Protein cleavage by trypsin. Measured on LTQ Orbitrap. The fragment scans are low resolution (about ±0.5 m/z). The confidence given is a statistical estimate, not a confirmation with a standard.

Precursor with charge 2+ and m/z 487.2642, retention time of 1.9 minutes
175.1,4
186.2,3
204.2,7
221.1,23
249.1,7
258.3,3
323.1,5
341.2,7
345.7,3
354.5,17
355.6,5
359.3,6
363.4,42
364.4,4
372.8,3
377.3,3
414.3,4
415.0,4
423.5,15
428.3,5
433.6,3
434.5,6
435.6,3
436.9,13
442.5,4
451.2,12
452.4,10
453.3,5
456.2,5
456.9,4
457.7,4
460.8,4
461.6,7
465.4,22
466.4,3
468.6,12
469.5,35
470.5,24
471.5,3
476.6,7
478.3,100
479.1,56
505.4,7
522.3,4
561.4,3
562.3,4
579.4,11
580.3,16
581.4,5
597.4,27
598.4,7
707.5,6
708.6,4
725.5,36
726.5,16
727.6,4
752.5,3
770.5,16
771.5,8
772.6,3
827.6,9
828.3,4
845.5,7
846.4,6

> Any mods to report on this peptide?
No modifications to list.

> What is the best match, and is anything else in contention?
TFKQQHGK
Match probability: 99%

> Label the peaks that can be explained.
y(2) (204.2), a(2) (221.1), y(3) (341.2), b(3)-H2O (359.3), y(6)^2 (363.4), b(3) (377.3), y(7)^2 (436.9), y(4) (469.5), parent-H2O^2 (478.3), b(4) (505.4), y(5)-H2O (579.4), y(5) (597.4), y(5) 13C (598.4), y(6)-H2O (707.5), y(6) (725.5), y(6) 13C (726.5), b(6)-H2O (752.5), b(6) (770.5), b(6) 13C (771.5), b(7) (827.6)